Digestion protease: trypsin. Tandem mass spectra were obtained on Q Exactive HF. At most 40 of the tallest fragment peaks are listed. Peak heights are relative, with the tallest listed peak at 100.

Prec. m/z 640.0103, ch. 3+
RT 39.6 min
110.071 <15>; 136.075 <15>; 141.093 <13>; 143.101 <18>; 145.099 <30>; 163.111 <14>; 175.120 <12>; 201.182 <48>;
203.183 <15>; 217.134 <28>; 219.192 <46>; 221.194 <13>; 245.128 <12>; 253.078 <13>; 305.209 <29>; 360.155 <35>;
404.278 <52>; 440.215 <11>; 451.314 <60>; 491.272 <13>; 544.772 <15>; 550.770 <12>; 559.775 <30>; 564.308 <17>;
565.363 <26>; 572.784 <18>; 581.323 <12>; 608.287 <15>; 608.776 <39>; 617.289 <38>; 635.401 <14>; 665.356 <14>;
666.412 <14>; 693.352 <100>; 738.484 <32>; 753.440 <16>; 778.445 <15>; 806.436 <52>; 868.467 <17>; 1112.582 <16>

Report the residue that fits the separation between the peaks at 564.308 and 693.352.
Gap 129.044: glutamate (E), residue mass 129.043.

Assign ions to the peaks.
451.314 is y1, 565.363 is y2, 666.412 is y3, 753.440 is y4, 868.467 is y5, 1112.582 is y7, 404.278 is b1, 564.308 is b2, 693.352 is b3, 806.436 is b4, 665.356 is a3, 778.445 is a4, 360.155 is int(PFN(deam)), 305.209 is tag ion

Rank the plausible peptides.
(itraq8)-VC(cam)EIPFN(deam)STNK(itraq8) (confidence 0.99)

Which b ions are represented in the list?
b1, b2, b3 and b4.

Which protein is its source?
Na(+)/K(+)-exchanging ATPase (C7M84_013239, A0A423SWH3), residues 667 to 677 (shared; other genes: 8).